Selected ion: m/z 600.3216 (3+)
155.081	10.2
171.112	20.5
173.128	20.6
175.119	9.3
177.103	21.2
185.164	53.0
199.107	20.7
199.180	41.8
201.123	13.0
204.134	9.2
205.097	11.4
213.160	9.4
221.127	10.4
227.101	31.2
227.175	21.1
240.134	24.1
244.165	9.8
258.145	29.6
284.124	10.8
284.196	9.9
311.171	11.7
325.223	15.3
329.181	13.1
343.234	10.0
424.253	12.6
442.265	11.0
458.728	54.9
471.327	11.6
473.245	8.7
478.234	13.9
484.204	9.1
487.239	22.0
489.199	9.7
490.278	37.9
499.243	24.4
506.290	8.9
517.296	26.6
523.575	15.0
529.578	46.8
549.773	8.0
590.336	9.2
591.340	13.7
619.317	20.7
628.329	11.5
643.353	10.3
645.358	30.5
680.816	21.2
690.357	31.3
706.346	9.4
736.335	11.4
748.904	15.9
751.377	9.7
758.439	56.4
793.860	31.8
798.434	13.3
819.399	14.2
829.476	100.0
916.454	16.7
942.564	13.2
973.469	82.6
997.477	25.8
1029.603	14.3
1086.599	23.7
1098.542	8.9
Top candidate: LLAHLADDLGHAVPNSR
Chance of being right: 0.90
Chemical formula: C78H127N25O24
Calculated monoisotopic mass: 1797.9486 Da
Cleavages seen: 5 of 16
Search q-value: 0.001
From protein: Large ribosomal subunit protein mL50 (Mrpl50, A0A3L7I2Z5)
Protein positions: 101-117
Taxon: Cricetulus griseus
Precursor neutral mass: 1797.943 Da
Peak annotations: {"y1": 175.119, "a2": 199.180, "b2": 227.175, "y4": 473.245, "y6": 643.353, "y14(2+)": 751.377}
Probably mixed in: ILGPEAEPAFR (2+), giving b3 284.196, y4 490.278, y5 619.317, y6 690.357, y7 819.399, y8 916.454, y9 973.469

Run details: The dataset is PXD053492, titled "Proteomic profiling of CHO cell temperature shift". Biological source: Cricetulus griseus. Recorded for this sample: strain: CHO-K1 (monoclonal antibody producing); material: cells; medium: SFM-II; treatment: temperature shift to 31 °C. The enzyme used for digestion was trypsin. Tandem mass spectra were obtained on Orbitrap Eclipse by means of HCD fragmentation.